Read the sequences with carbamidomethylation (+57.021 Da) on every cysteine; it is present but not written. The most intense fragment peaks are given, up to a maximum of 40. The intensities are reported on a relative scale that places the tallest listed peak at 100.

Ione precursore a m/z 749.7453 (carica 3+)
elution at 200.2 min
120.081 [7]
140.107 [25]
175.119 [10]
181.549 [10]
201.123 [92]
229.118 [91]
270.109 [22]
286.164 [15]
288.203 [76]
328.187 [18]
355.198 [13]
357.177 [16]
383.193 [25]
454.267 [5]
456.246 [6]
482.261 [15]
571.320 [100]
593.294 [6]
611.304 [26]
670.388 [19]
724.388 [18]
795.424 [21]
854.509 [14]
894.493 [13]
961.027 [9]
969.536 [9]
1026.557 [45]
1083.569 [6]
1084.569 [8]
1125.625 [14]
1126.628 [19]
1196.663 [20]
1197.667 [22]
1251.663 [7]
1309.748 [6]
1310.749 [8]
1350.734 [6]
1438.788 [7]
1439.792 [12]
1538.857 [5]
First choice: DIVPGDIVEIAVGDK[+56.0262]VPADIR (0.90)
Modifications: propionylation on K15
Molecular formula: C100H167N25O33
Monoisotopic mass: 2246.2158 Da
Mass error: -0.8 ppm
Explained intensity: 82%
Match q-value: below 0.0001
Protein: Sarcoplasmic/endoplasmic reticulum calcium ATPase 2 (ATP2A2, P16615)
Location: 144-164
Order not fixed by the main ion series: D1-I2, P4-G5, D6-V8, P17-D19
Annotation:
175.12  y1
201.12  a2
229.12  b2
270.11  internal PGD
286.16  y5^2
288.20  y2
328.19  b3
357.18  internal GDK[+56.0262]
383.19  internal PGDI
454.27  a5
456.25  internal VGDK[+56.0262]
482.26  b5
571.32  y5
611.30  internal PGDIVE
670.39  y6
854.51  y7
969.54  y8
1026.56  y9
1125.63  y10
1126.63  y10 iso1
1196.66  y11
1197.67  y11 iso1
1309.75  y12
1310.75  y12 iso1
1438.79  y13
1439.79  y13 iso1

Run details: The study's record names Escherichia coli and Homo sapiens. Sample conditions: strain: A549; material: cells; treatment: 4% formaldehyde fixation; dose: 1 mM labeling reagent; time: 30 min labeling; medium: Ham's F-12K with 10% FBS. Cleaved with trypsin. Fragment spectra were generated by HCD and measured on Orbitrap Eclipse.